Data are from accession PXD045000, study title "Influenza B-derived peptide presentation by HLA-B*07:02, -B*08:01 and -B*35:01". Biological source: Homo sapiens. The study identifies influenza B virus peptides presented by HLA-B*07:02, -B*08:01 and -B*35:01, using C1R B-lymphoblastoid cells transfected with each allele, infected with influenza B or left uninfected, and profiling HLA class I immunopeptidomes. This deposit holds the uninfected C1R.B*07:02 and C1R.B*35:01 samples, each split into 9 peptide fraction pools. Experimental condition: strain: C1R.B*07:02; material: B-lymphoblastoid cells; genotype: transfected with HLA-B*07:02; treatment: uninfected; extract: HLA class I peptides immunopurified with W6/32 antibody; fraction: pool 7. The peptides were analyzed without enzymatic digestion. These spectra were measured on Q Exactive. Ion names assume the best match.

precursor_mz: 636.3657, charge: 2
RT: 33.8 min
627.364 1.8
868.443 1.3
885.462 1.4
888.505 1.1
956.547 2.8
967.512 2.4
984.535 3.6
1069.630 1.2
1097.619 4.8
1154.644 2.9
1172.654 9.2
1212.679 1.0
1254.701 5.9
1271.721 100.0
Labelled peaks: 885.462 -> b7, 984.535 -> b8, 1097.619 -> b9, 1154.644 -> b10, 868.443 -> b7-17, 967.512 -> b8-17, 956.547 -> a8, 1069.630 -> a9, 627.364 -> parent-18(2+), 1271.721 -> parent
Proposed peptide: RPRYSPQVLGV 0.90
Chemical formula: C57H94N18O15
Source protein: MutS protein homolog 5 (MSH5, O43196)
Location: 546-556
Species: Homo sapiens